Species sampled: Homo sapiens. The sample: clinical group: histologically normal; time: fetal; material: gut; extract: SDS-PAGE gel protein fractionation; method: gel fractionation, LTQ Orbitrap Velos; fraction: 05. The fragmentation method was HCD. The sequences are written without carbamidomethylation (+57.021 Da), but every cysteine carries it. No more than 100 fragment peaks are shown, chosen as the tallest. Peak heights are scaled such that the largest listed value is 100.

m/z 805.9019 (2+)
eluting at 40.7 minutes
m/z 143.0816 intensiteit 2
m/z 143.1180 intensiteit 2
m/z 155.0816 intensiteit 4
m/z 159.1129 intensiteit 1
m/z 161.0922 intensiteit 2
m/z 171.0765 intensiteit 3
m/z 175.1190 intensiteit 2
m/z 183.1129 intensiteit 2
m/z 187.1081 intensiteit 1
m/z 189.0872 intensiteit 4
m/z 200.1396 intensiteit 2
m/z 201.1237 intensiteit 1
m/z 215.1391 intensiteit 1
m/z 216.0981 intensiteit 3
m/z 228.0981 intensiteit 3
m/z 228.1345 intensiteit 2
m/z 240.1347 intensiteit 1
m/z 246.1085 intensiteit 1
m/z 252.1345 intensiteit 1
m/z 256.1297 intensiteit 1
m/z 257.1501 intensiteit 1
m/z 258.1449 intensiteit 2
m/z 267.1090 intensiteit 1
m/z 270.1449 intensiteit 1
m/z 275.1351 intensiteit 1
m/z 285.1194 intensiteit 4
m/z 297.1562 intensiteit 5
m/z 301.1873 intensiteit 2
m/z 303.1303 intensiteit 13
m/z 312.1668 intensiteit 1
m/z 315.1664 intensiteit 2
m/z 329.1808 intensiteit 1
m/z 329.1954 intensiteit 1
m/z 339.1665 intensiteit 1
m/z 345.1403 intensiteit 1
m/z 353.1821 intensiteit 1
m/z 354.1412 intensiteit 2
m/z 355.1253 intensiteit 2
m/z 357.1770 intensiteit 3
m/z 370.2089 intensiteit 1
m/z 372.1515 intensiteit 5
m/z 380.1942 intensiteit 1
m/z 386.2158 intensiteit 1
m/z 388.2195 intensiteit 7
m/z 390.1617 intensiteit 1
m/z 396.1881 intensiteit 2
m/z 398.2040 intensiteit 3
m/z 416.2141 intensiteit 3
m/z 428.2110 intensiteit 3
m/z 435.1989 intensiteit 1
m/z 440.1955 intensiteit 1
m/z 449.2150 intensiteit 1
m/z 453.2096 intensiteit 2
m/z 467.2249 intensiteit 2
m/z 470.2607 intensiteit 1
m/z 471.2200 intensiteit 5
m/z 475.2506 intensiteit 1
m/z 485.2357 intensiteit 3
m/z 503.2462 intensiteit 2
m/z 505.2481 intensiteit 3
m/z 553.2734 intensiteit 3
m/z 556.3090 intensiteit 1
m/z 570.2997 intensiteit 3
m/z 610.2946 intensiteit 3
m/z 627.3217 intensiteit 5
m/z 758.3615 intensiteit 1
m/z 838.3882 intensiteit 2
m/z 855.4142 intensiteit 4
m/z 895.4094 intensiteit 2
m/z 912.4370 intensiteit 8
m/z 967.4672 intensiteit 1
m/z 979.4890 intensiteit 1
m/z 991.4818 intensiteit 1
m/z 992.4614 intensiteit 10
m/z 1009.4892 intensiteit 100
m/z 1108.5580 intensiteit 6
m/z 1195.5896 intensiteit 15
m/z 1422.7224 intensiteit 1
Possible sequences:
1. STGGISVPGPMGPSGPRG (99%)
Mods: none
Calculated mass: 1609.7882 Da
Precursor mass error: +0.6 ppm
Matched intensity: 82%
Bond coverage: 13 of 17
Species: Homo sapiens
Stretches of unproven order: S1-T2, P13-S14, P16-G18
Fragment ions: {"329.1954": "y3", "386.2158": "y4", "570.2997": "y6", "627.3217": "y7", "758.3615": "y8", "855.4142": "y9", "428.2110": "y9²⁺", "912.4370": "y10", "1009.4892": "y11", "505.2481": "y11²⁺", "1108.5580": "y12", "1195.5896": "y13", "1422.7224": "y16", "189.0872": "b2", "246.1085": "b3", "303.1303": "b4", "416.2141": "b5", "503.2462": "b6", "312.1668": "y3-NH3", "553.2734": "y6-NH3", "610.2946": "y7-NH3", "838.3882": "y9-NH3", "895.4094": "y10-NH3", "991.4818": "y11-H2O", "992.4614": "y11-NH3", "171.0765": "b2-H2O", "228.0981": "b3-H2O", "285.1194": "b4-H2O", "398.2040": "b5-H2O", "485.2357": "b6-H2O", "161.0922": "a2", "275.1351": "a4", "388.2195": "a5", "475.2506": "a6", "155.0816": "internal PG", "159.1129": "internal SV-CO", "183.1129": "internal IS-H2O", "187.1081": "internal SV", "201.1237": "internal IS", "216.0981": "internal TGG", "228.1345": "internal GGI", "240.1347": "internal GIS-H2O", "252.1345": "internal PGP", "258.1449": "internal GIS", "315.1664": "internal GGIS", "329.1808": "internal TGGI", "339.1665": "internal PSGP", "440.1955": "internal PGPMG"}